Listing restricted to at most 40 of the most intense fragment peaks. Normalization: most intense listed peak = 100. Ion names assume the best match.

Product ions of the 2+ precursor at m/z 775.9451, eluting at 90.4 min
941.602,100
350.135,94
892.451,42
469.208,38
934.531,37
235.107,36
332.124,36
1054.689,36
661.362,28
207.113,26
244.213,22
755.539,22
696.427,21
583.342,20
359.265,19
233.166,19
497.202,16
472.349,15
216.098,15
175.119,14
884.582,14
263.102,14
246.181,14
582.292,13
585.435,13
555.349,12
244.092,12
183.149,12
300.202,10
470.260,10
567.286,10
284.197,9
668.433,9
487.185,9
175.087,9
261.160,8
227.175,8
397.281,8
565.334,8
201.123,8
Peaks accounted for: [(941.602, "y9"), (350.135, "b3"), (469.208, "a4"), (235.107, "b2"), (332.124, "b3-H2O"), (1054.689, "y10"), (207.113, "a2"), (755.539, "y7"), (359.265, "y3"), (233.166, "int(FI-CO)"), (497.202, "b4"), (472.349, "y4"), (884.582, "y8"), (263.102, "int(DF)"), (246.181, "y2"), (585.435, "y5"), (244.092, "int(GEG)"), (284.197, "int(GLL)"), (261.160, "int(FI)"), (227.175, "int(LL)"), (397.281, "int(GLLL)")]
Sequence: FSDFIGEGLLLIVK
Confidence: 0.99
PTMs: none
Calculated mass: 1549.8756 Da
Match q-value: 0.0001
From protein: HEAT repeat domain containing protein (EHI_078260, C4M541)
Taxon: Entamoeba histolytica
Observed mass: 1549.876 Da

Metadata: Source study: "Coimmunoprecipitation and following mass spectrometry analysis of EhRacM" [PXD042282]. Taxon: Entamoeba histolytica HM-1:IMSS. Protease used: trypsin. Analysis was carried out on Orbitrap Fusion Lumos.